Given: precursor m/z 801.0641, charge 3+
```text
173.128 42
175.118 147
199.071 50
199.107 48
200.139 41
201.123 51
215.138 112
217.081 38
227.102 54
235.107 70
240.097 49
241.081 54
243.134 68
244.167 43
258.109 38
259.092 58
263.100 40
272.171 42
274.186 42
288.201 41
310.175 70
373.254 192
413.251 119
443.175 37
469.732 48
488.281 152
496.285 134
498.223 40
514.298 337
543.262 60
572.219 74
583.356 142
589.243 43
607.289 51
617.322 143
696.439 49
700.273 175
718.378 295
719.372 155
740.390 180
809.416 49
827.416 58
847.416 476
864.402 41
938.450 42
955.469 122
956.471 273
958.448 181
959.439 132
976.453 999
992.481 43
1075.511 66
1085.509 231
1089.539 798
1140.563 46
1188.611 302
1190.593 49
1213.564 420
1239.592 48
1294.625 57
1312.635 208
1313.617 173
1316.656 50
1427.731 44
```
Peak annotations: {"int(VT-CO)": 173.128, "y(1)": 175.118, "int(ES-H2O)": 199.071, "int(TP)": 199.107, "int(VT)": 201.123, "int(IE-CO)": 215.138, "int(ES)": 217.081, "int(PE)": 227.102, "int(EQ-H2O)": 240.097, "int(EE-H2O)": 241.081, "int(IE)": 243.134, "int(EQ)": 258.109, "int(EE)": 259.092, "y(2)": 274.186, "y(3)": 373.254, "b(4)": 413.251, "int(PESE)": 443.175, "b(9)-H2O++": 469.732, "y(4)": 488.281, "b(5)-H2O": 496.285, "b(5)": 514.298, "b(10)++": 543.262, "int(PESEE)": 572.219, "b(11)++": 607.289, "y(5)": 617.322, "int(PESEEQ)": 700.273, "y(6)": 718.378, "b(7)": 740.390, "b(8)-H2O": 809.416, "b(8)": 827.416, "y(7)": 847.416, "b(9)-H2O": 938.450, "b(9)": 956.471, "y(8)-H2O": 958.448, "y(8)-NH3": 959.439, "y(8)": 976.453, "b(10)": 1085.509, "y(9)": 1089.539, "y(10)": 1188.611, "b(11)": 1213.564, "b(12)-H2O": 1294.625, "b(12)": 1312.635, "y(11)": 1316.656}
Peptide call: KGQVTPESEEQVIEETEDVVR - 99%
Modifications: none
Mass error: +2.0 ppm
Backbone bonds with an ion: 16 of 20
From protein: BAK (MEDL_66489, A0A8S3VCB8)
Residues: 25-45
Species: Mytilus edulis
Precursor neutral mass: 2400.170 Da
Residues whose order the peaks leave open: K1-V4, P6-E7

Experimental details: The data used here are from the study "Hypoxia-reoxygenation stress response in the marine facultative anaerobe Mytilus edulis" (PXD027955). The sample originates from Mytilus edulis. Recorded for this sample: material: digestive gland mitochondria; extract: phosphoprotein enrichment; treatment: normoxic control. The proteins had been digested by trypsin. Spectra from Q Exactive.